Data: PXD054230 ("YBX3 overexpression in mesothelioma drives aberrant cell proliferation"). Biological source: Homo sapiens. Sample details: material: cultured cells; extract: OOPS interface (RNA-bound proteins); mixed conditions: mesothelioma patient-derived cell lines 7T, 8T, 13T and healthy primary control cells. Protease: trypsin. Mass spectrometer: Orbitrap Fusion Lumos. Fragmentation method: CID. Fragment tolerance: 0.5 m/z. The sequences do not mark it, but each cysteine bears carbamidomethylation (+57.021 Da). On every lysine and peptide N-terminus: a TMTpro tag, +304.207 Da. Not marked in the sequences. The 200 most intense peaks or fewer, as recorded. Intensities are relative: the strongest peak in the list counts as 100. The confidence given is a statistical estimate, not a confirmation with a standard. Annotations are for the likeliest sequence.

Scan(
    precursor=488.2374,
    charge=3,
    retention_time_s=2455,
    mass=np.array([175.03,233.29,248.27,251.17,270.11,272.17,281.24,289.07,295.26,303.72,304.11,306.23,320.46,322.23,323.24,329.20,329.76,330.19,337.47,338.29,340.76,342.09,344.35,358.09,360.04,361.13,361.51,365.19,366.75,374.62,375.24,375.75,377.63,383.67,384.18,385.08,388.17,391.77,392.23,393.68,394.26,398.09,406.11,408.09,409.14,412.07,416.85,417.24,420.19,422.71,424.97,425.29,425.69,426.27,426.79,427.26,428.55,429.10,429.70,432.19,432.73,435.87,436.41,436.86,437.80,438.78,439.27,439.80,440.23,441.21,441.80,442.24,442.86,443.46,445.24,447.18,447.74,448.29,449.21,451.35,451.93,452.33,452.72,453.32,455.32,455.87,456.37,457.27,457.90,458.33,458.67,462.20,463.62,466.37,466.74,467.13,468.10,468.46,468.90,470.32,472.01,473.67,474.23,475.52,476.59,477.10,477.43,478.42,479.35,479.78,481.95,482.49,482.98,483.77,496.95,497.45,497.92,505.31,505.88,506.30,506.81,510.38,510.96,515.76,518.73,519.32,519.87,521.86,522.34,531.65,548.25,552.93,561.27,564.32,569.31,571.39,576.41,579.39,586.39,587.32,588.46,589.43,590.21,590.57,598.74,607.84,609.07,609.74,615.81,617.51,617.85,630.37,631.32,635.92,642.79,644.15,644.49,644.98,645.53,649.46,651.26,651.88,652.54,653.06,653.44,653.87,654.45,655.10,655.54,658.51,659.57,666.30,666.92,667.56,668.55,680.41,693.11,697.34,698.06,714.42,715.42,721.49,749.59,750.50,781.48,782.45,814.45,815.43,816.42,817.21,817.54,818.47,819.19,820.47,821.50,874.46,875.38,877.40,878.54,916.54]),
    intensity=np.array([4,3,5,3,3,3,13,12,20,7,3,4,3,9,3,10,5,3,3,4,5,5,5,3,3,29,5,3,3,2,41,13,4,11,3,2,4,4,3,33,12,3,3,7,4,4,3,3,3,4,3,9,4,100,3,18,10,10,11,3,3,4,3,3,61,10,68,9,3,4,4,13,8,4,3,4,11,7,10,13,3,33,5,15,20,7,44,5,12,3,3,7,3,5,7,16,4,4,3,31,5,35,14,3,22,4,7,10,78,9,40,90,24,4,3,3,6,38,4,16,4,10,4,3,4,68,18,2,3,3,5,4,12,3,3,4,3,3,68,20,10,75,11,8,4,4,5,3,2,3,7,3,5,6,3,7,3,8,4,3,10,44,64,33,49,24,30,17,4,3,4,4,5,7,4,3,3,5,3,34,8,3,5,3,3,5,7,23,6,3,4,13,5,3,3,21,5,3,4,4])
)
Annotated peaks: [(329.20, "y3 +PGR"), (426.27, "y4 +P"), (586.39, "y5 +C"), (714.42, "y6 +Q"), (874.46, "y7 +C"), (437.80, "y7++"), (452.33, "b1 +F"), (589.43, "b2 +H"), (295.26, "b2++"), (375.24, "b3++ +C"), (439.27, "b4++ +Q"), (519.32, "b5++ +C"), (510.38, "b5-H2O++"), (482.49, "parent-H2O+++"), (587.32, "y5 isotope"), (715.42, "y6 isotope"), (875.38, "y7 isotope")]
Rank 1: FHCQCPPGR (firm)
Mods: only the fixed ones
Calculated monoisotopic mass: 1461.6930 Da
Mass error: -1.8 ppm
Intensity explained: 32%
Bonds covered: 6 of 8
Source protein: Agrin (AGRN, O00468)
Position in protein: 1572-1580
Species: Homo sapiens
Precursor neutral mass: 1461.690 Da
Stretches of unproven order: P7-R9